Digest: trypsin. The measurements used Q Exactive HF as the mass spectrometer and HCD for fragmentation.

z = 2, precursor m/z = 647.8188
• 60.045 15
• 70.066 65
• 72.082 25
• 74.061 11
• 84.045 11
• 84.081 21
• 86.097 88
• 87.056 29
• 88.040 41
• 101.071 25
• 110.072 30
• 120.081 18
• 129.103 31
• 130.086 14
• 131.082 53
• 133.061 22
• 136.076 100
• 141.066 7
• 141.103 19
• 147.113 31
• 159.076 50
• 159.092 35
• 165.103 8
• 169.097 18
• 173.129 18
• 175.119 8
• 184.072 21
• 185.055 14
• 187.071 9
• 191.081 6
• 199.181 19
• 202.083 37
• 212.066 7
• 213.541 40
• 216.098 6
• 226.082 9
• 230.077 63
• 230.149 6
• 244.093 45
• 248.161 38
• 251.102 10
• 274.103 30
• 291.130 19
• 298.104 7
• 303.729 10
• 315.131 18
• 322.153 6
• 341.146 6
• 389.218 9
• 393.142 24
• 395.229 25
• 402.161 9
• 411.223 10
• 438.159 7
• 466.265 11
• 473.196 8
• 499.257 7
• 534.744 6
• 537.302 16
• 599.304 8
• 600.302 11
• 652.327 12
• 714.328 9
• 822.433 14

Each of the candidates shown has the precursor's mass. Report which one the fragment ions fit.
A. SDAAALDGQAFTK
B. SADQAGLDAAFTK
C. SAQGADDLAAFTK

B, sequence SADQAGLDAAFTK. Matched b and y ion counts: 5 for A, 11 for B and 6 for C.

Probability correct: 99%
Explained peaks:
a(1): 60.045
imm(T): 74.061
imm(Q-NH3): 84.045
imm(K-NH3): 84.081
imm(L/I): 86.097
imm(D): 88.040
imm(Q): 101.071
imm(F): 120.081
y(1)-H2O: 129.103
y(1)-NH3: 130.086
a(2): 131.082
b(2)-H2O: 141.066
y(1): 147.113
b(2): 159.076
y(2)-H2O: 230.149
y(2): 248.161
b(3): 274.103
internal ADQ: 315.131
y(3): 395.229
b(4): 402.161
y(4): 466.265
b(5): 473.196
y(5): 537.302
y(6): 652.327
y(8): 822.433